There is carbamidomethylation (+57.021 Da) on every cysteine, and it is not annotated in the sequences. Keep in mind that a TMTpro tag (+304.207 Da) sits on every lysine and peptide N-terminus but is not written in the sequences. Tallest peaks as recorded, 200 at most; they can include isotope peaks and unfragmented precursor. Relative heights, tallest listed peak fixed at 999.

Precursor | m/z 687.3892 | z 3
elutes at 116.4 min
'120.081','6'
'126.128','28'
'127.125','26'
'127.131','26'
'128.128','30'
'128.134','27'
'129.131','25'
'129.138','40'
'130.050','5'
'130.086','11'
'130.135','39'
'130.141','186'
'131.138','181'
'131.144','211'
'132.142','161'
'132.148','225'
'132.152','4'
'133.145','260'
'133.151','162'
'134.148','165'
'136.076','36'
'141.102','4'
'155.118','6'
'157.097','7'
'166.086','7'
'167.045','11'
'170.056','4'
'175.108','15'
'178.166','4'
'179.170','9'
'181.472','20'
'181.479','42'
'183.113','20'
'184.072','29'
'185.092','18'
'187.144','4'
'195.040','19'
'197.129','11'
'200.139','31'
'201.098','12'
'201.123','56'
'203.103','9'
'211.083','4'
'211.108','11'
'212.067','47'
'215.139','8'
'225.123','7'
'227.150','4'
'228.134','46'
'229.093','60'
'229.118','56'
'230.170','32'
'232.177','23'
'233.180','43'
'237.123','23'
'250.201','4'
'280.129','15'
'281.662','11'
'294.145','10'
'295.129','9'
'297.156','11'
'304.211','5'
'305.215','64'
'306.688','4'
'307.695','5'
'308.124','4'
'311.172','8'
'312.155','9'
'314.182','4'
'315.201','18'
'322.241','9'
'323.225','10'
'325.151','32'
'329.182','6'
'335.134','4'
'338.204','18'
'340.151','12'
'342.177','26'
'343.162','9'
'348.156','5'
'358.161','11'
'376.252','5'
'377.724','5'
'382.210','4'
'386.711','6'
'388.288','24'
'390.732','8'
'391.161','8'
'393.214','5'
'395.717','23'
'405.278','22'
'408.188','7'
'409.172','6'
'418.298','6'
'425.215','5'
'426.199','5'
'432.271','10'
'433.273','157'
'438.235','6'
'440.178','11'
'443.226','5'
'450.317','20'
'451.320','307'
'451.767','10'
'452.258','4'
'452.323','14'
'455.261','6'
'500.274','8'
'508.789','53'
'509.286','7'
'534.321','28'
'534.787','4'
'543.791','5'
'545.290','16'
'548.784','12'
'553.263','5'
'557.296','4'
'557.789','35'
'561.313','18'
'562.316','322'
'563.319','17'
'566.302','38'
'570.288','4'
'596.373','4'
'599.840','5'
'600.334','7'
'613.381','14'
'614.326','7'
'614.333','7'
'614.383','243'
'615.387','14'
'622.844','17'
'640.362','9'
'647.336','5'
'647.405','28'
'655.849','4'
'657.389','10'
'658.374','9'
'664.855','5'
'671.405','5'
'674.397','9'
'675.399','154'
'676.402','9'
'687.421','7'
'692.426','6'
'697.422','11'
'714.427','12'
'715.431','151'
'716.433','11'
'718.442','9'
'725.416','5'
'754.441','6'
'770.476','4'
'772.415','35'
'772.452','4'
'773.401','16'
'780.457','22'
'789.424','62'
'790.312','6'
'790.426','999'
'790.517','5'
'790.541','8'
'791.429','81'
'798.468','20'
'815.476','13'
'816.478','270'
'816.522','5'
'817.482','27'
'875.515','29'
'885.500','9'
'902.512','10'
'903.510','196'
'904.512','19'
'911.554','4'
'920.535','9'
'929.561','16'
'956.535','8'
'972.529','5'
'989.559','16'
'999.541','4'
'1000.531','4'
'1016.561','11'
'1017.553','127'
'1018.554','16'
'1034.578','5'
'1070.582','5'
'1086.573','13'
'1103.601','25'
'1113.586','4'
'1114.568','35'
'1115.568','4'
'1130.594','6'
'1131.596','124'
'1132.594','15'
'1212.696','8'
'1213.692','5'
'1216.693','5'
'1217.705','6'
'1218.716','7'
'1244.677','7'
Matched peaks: {"451.320": "y1", "614.383": "y2", "307.695": "y2²⁺", "715.431": "y3", "816.478": "y4", "929.561": "y5", "433.273": "b1", "562.316": "b2", "675.399": "b3", "790.426": "b4", "903.510": "b5", "1017.553": "b6", "1131.596": "b7", "1244.677": "b8", "596.373": "y2-H2O", "697.422": "y3-H2O", "798.468": "y4-H2O", "911.554": "y5-H2O", "545.290": "b2-NH3", "657.389": "b3-H2O", "658.374": "b3-NH3", "772.415": "b4-H2O", "773.401": "b4-NH3", "885.500": "b5-H2O", "999.541": "b6-H2O", "1000.531": "b6-NH3", "1113.586": "b7-H2O", "1114.568": "b7-NH3", "405.278": "a1", "534.321": "a2", "647.405": "a3", "875.515": "a5", "989.559": "a6", "1103.601": "a7", "1216.693": "a8", "175.108": "internal-TT-CO", "185.092": "internal-TT-H2O", "187.144": "internal-IT-CO", "197.129": "internal-IT-H2O", "200.139": "internal-IN-CO", "201.098": "internal-NN-CO", "201.123": "internal-LD-CO", "203.103": "internal-TT", "215.139": "internal-IT", "228.134": "internal-IN", "229.093": "internal-NN", "229.118": "internal-LD", "311.172": "internal-NIT-H2O", "329.182": "internal-NIT", "340.151": "internal-ELD-H2O", "342.177": "internal-INN", "343.162": "internal-DIN", "358.161": "internal-ELD", "443.226": "internal-NNIT", "455.261": "internal-INNI", "136.076": "imm(Y)", "305.215": "cleaved tag", "126.128": "tag reporter", "127.125": "tag reporter", "127.131": "tag reporter", "128.128": "tag reporter", "128.134": "tag reporter", "129.131": "tag reporter", "129.138": "tag reporter", "130.135": "tag reporter", "130.141": "tag reporter", "131.138": "tag reporter", "131.144": "tag reporter", "132.142": "tag reporter", "132.148": "tag reporter", "132.152": "tag reporter", "133.145": "tag reporter", "133.151": "tag reporter", "134.148": "tag reporter", "452.323": "y1 isotope", "563.319": "b2 isotope", "615.387": "y2 isotope", "676.402": "b3 isotope", "716.433": "y3 isotope", "791.429": "b4 isotope", "817.482": "y4 isotope", "904.512": "b5 isotope", "1018.554": "b6 isotope", "1115.568": "b7-NH3 isotope", "1132.594": "b7 isotope", "1217.705": "a8 isotope", "1218.716": "a8 2nd isotope"}
Hits:
1. QELDINNITTYK 99%
PTMs: only the fixed ones
Calculated mass: 2059.1447 Da
Precursor error: +0.5 ppm
Cleavages seen: 11 of 11
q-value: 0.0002
Protein match: Calbindin (Calb1, P12658)
Location: 224-235
Observed mass: 2059.146 Da

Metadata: Organisms in this study: Homo sapiens and Mus musculus. Conditions of this sample: run type: fraction series; material: hippocampus; tmt channels: wild type and Crbn knockout mice (4 each); fraction: 10. The digesting enzyme was trypsin. Fragmentation was carried out by HCD, with Orbitrap Eclipse as the instrument.